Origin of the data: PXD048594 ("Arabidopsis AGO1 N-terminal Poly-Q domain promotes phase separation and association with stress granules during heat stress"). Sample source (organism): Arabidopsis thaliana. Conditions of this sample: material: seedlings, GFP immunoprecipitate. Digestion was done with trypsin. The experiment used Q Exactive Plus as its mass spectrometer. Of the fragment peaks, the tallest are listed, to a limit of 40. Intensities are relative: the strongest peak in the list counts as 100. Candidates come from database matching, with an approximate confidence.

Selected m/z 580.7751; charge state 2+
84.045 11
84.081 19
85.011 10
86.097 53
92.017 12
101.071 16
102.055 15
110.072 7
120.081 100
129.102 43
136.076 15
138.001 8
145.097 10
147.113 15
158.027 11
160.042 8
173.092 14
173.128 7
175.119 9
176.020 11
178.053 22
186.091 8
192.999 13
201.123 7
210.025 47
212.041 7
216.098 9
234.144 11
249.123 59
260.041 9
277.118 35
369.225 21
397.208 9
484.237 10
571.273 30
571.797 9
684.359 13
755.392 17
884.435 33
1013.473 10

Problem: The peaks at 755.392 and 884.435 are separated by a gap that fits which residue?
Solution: A residue mass of 129.043, that of glutamate (E), matches the observed gap of 129.043.

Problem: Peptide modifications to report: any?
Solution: The answer is no.

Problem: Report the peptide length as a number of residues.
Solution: 10 residues long.

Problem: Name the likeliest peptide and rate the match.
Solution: FEEAISSYSK
How sure: 99%

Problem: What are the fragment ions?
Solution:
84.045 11 imm E-H2O
84.081 19 imm K-NH3
85.011 10 ?
86.097 53 imm L/I
92.017 12 ?
101.071 16 ?
102.055 15 imm E
110.072 7 ?
120.081 100 imm F
129.102 43 y_1-H2O
136.076 15 imm Y
138.001 8 ?
145.097 10 ?
147.113 15 y_1
158.027 11 ?
160.042 8 ?
173.092 14 ?
173.128 7 int(IS-CO)
175.119 9 ?
176.020 11 ?
178.053 22 ?
186.091 8 ?
192.999 13 ?
201.123 7 int(IS)
210.025 47 ?
212.041 7 ?
216.098 9 ?
234.144 11 y_2
249.123 59 a_2
260.041 9 ?
277.118 35 b_2
369.225 21 ?
397.208 9 y_3
484.237 10 y_4
571.273 30 y_5
571.797 9 ?
684.359 13 y_6
755.392 17 y_7
884.435 33 y_8
1013.473 10 y_9

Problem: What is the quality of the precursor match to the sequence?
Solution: The calculated value is m/z 580.7771, and the resulting error is -3.5 ppm.

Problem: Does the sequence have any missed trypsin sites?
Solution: No.